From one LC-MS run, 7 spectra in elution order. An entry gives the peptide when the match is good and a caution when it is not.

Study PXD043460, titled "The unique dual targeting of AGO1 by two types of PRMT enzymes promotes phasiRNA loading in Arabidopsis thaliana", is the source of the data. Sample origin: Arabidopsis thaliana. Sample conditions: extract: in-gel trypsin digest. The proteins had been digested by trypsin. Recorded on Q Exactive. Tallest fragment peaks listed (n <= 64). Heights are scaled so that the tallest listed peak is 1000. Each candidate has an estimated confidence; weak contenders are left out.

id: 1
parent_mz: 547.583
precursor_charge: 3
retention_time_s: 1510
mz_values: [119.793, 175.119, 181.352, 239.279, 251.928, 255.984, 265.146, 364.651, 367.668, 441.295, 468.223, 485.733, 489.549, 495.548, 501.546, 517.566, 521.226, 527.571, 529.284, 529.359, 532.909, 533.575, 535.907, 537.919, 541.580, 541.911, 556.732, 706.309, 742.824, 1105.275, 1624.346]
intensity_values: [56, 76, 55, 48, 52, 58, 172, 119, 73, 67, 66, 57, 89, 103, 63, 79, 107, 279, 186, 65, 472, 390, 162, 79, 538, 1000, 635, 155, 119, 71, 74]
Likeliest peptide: RRTDAPSEGGEGSGSR, carrying a sodium ion in place of a proton (+21.982 Da) at an undetermined site [0.40]; or none of these [0.60]
Precursor neutral mass: 1639.727 Da
Peak annotations: 175.119 (y_1+); 706.309 (y_8+); 556.732 (y_12++); 742.824 (y_15++); 495.548 (y_15+++); 529.284 (b_4+); 265.146 (b_4++); 468.223 (b_8++); 541.580 (precursor-H2O+++); 541.911 (precursor-NH3+++)

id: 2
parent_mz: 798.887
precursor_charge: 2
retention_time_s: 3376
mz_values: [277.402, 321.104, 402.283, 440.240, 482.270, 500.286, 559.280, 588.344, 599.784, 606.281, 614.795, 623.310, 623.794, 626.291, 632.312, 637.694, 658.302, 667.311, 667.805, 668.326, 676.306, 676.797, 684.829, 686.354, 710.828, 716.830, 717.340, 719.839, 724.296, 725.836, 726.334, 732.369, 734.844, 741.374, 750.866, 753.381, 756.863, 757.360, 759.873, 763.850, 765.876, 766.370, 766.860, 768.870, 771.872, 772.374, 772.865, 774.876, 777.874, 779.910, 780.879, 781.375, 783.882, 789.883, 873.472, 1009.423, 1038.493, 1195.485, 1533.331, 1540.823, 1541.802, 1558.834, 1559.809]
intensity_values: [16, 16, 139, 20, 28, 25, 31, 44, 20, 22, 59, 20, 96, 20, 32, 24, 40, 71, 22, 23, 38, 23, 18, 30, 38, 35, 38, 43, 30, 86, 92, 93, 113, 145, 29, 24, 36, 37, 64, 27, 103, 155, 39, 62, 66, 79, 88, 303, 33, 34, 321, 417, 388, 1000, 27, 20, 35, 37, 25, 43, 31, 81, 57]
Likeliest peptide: DISSRPLSDADRVK + a calcium ion in place of two protons (+37.947 Da) (site open) [0.90]
Precursor neutral mass: 1595.759 Da
Peak annotations: 402.283 (y_3+); 588.344 (y_5+); 1038.493 (y_9+); 684.829 (y_12++); 741.374 (y_13++); 559.280 (b_5+); 1009.423 (b_9+); 1195.485 (b_11+); 676.306 (b_12++); 725.836 (b_13++); 500.286 (y_4-NH3+); 724.296 (y_6-NH3+); 632.312 (y_11-H2O++); 732.369 (y_13-H2O++); 716.830 (b_13-H2O++); 789.883 (precursor-H2O++); 726.334 (b_13++ isotope)

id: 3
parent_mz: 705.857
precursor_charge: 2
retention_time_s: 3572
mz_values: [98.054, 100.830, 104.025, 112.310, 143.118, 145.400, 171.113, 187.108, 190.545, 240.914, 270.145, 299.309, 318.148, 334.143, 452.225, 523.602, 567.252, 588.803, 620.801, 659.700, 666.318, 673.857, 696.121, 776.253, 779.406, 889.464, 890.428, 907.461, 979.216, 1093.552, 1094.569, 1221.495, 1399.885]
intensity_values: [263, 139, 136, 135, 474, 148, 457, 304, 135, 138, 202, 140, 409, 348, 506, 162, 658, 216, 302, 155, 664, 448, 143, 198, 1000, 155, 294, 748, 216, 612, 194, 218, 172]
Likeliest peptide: DISNHGEAIIGQR via the M+1 peak [0.45]; or none of these [0.55]
Precursor neutral mass: 1409.699 Da (M+1 peak)
Peak annotations: 1094.569 (y_10+); 567.252 (b_5+)

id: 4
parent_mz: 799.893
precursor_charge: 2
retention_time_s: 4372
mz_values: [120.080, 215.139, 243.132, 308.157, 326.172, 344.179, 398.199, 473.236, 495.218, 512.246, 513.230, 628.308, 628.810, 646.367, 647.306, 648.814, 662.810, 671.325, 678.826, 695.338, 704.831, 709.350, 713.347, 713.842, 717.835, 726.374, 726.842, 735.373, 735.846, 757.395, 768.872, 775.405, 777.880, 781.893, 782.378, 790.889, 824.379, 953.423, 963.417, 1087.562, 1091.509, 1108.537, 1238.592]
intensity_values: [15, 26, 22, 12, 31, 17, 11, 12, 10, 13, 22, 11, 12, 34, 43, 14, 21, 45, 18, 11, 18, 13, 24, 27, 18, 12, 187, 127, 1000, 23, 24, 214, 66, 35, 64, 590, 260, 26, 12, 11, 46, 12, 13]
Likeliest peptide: unknown
Precursor neutral mass: 1597.771 Da

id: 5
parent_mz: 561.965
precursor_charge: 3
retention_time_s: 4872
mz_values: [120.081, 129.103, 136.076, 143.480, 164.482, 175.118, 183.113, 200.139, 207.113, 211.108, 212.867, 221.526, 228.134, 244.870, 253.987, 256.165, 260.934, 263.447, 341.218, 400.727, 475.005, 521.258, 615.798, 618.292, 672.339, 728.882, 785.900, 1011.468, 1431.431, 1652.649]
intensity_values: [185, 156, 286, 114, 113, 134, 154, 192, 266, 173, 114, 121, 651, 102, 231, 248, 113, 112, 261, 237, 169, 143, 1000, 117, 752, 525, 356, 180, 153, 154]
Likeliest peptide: INLLD[+57.0215]EEVGAGGQRR [0.20]; or INLLDE[+57.0215]EVGAGGQRR [0.10]; or INLLDEE[+57.0215]VGAGGQRR [0.10]; or none of these [0.60]
Precursor neutral mass: 1682.873 Da
Peak annotations, assuming the first: 175.118 (y_1+); 400.727 (y_8++); 615.798 (y_11++); 672.339 (y_12++); 728.882 (y_13++); 785.900 (y_14++); 228.134 (b_2+); 341.218 (b_3+); 521.258 (y_10-NH3++); 211.108 (b_2-NH3+); 200.139 (a_2+)

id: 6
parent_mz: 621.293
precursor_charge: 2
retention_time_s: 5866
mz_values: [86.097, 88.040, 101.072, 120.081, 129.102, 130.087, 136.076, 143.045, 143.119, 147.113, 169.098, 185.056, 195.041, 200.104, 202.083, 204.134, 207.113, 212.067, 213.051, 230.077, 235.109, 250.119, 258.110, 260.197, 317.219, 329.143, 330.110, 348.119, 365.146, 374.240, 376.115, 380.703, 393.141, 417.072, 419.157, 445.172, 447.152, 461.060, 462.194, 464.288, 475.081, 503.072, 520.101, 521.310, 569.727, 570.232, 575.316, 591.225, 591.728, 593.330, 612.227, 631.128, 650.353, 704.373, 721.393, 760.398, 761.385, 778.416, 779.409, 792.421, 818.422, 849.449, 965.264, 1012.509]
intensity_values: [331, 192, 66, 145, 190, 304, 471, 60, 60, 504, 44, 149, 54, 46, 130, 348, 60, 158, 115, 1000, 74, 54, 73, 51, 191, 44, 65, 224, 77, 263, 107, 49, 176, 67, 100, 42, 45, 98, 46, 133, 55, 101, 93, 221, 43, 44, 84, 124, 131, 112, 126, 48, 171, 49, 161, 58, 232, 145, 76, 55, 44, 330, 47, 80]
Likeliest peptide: DNYAQE[+57.0215]FGIK [0.70]; or none of these [0.30]
Precursor neutral mass: 1240.571 Da
Peak annotations: 147.113 (y_1+); 260.197 (y_2+); 317.219 (y_3+); 464.288 (y_4+); 650.353 (y_5+); 778.416 (y_6+); 849.449 (y_7+); 1012.509 (y_8+); 230.077 (b_2+); 393.141 (b_3+); 129.102 (y_1-H2O+); 130.087 (y_1-NH3+); 760.398 (y_6-H2O+); 761.385 (y_6-NH3+); 380.703 (y_6-H2O++); 212.067 (b_2-H2O+); 213.051 (b_2-NH3+); 376.115 (b_3-NH3+); 447.152 (b_4-NH3+); 88.040 (a_1+); 202.083 (a_2+); 365.146 (a_3+); 200.104 (int. AQ); 207.113 (int. YA-CO); 235.109 (int. YA); 86.097 (immonium L/I); 101.072 (immonium Q); 120.081 (immonium F); 136.076 (immonium Y)

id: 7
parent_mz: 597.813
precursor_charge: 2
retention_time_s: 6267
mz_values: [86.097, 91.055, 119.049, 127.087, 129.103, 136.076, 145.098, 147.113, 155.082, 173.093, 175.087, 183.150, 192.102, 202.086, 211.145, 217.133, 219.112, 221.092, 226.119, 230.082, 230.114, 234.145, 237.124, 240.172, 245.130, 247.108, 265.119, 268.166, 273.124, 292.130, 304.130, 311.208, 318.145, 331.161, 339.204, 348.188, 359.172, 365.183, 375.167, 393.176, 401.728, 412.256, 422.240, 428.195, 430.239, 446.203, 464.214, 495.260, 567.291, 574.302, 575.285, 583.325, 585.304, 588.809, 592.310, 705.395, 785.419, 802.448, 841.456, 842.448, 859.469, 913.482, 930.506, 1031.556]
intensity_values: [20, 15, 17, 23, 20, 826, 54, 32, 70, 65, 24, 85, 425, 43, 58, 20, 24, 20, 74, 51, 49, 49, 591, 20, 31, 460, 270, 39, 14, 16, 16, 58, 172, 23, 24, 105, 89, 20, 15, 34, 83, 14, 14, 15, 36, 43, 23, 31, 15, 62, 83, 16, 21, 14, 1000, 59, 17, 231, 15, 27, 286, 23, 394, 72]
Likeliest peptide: YTAGPLPFNSK [0.99]
Modified residues: none | Precursor neutral mass: 1193.611 Da
Peak annotations: 147.113 (y_1+); 234.145 (y_2+); 348.188 (y_3+); 495.260 (y_4+); 592.310 (y_5+); 705.395 (y_6+); 802.448 (y_7+); 401.728 (y_7++); 859.469 (y_8+); 430.239 (y_8++); 930.506 (y_9+); 1031.556 (y_10+); 265.119 (b_2+); 393.176 (b_4+); 129.103 (y_1-H2O+); 331.161 (y_3-NH3+); 574.302 (y_5-H2O+); 575.285 (y_5-NH3+); 785.419 (y_7-NH3+); 841.456 (y_8-H2O+); 842.448 (y_8-NH3+); 913.482 (y_9-NH3+); 247.108 (b_2-H2O+); 318.145 (b_3-H2O+); 375.167 (b_4-H2O+); 585.304 (b_6-H2O+); 237.124 (a_2+); 365.183 (a_4+); 588.809 (precursor-H2O++); 127.087 (int. GP-CO); 145.098 (int. TA-CO); 155.082 (int. GP); 173.093 (int. TA); 183.150 (int. PL-CO); 211.145 (int. PL); 217.133 (int. PF-CO); 226.119 (int. AGP); 230.114 (int. TAG); 245.130 (int. PF); 268.166 (int. GPL); 339.204 (int. AGPL); 359.172 (int. PFN); 446.203 (int. PFNS); 86.097 (immonium L/I); 136.076 (immonium Y)